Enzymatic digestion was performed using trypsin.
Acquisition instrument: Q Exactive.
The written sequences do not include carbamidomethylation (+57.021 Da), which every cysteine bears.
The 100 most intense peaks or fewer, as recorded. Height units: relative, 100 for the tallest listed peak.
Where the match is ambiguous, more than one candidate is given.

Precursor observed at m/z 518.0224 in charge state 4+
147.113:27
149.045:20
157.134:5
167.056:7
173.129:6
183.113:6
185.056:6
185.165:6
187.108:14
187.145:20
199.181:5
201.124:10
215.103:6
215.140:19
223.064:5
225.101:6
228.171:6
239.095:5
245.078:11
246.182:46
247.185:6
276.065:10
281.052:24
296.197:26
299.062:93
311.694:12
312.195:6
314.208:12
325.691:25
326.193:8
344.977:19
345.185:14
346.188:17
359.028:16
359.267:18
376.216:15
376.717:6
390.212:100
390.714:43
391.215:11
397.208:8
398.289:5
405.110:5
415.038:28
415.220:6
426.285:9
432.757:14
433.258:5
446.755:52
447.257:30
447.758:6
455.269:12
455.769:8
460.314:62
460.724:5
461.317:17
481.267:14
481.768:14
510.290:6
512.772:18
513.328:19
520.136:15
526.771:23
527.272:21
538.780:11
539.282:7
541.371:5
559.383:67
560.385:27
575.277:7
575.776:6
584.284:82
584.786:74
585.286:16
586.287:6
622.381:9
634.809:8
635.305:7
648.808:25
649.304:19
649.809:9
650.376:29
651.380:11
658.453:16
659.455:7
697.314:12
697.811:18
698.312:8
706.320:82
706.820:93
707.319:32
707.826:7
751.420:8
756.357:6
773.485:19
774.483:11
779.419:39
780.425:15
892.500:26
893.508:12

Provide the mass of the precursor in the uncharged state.
By the relation M = (m/z − 1.00728) × 4, M is 2068.060 Da.

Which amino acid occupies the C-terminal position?
K = lysine.

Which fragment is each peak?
[(147.113, "y1 +K"), (246.182, "y2 +V"), (359.267, "y3 +I"), (460.314, "y4 +T"), (559.383, "y5 +V"), (658.453, "y6 +V"), (773.485, "y7 +D"), (426.285, "b4"), (650.376, "b6 +SH"), (325.691, "b6 2+"), (779.419, "b7 +E"), (390.212, "b7 2+"), (892.500, "b8 +L"), (446.755, "b8 2+"), (526.771, "b9 2+ +C"), (584.284, "b10 2+ +D"), (648.808, "b11 2+ +E"), (706.320, "b12 2+ +D"), (228.171, "y2-H2O"), (541.371, "y5-H2O"), (575.277, "b10-H2O 2+"), (697.314, "b12-H2O 2+"), (697.811, "b12-NH3 2+"), (398.289, "a4"), (622.381, "a6"), (751.420, "a7"), (173.129, "int. LS-CO"), (183.113, "int. LS-H2O"), (187.108, "int. DV-CO"), (187.145, "int. TI-CO"), (201.124, "int. LS"), (215.103, "int. DV"), (215.140, "int. TI"), (245.078, "int. DE"), (276.065, "int. CD"), (296.197, "int. VTI-H2O"), (314.208, "int. VTI"), (405.110, "int. CDE"), (415.220, "int. DVVT"), (520.136, "int. CDED"), (247.185, "y2 iso1"), (326.193, "b6 2+ iso1"), (390.714, "b7 2+ iso1"), (391.215, "b7 2+ iso2"), (447.257, "b8 2+ iso1"), (447.758, "b8 2+ iso2"), (461.317, "y4 iso1"), (527.272, "b9 2+ iso1"), (560.385, "y5 iso1"), (575.776, "b10-H2O 2+ iso1"), (584.786, "b10 2+ iso1"), (585.286, "b10 2+ iso2"), (649.304, "b11 2+ iso1"), (649.809, "b11 2+ iso2"), (651.380, "b6 iso1"), (659.455, "y6 iso1"), (698.312, "b12-NH3 2+ iso1"), (706.820, "b12 2+ iso1"), (707.319, "b12 2+ iso2"), (707.826, "b12 2+ iso3"), (774.483, "y7 iso1"), (780.425, "b7 iso1"), (893.508, "b8 iso1")]

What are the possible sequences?
RVGLSHELCDEDVVTIVK
Confidence: 99%

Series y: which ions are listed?
y1, y2, y3, y4, y5, y6 and y7.

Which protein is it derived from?
Ribosome-interacting GTPase 1 (FUG_LOCUS122124, A0A4E9D638, Gibberella zeae), residues 1883 to 1900.